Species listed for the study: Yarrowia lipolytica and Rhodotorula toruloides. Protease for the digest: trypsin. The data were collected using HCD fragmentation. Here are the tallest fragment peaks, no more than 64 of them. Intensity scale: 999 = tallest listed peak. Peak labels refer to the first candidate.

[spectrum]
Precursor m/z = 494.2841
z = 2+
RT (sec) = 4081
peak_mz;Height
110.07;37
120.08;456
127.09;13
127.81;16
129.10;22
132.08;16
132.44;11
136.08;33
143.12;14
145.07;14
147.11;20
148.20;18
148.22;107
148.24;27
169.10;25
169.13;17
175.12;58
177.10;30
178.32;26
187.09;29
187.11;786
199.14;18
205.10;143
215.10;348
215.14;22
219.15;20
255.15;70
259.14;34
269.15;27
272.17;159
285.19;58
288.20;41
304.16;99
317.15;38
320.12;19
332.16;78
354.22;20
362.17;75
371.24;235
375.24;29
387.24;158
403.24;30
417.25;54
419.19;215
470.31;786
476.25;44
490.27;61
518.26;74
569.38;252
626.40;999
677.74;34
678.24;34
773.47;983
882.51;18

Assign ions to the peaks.
m/z 120.08: imm. F
m/z 175.12: y1
m/z 177.10: FG-CO internal
m/z 187.11: a2
m/z 199.14: VV internal
m/z 205.10: FG internal
m/z 215.10: b2
m/z 255.15: y2-NH3
m/z 272.17: y2
m/z 285.19: y5 2+
m/z 304.16: VFG internal
m/z 354.22: y3-NH3
m/z 362.17: b3
m/z 371.24: y3
m/z 387.24: y7 2+
m/z 419.19: b4
m/z 470.31: y4
m/z 490.27: a5
m/z 518.26: b5
m/z 569.38: y5
m/z 626.40: y6
m/z 773.47: y7

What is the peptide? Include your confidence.
DVFGVVVPR
Posterior probability: 0.99

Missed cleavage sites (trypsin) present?
No missed sites.

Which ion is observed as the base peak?
Ion: y6. m/z: 626.40. Corresponds to the last 6 residues (GVVVPR), charge 1+.

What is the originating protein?
non-chaperonin molecular chaperone ATPase (Rt10032_c01g0374, A0A511K7S9, Rhodotorula toruloides), residues 471 to 479; it is shared, with other genes numbering 2.

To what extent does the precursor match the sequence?
Taking 494.2847 as the calculated m/z, the error equals -1.3 ppm.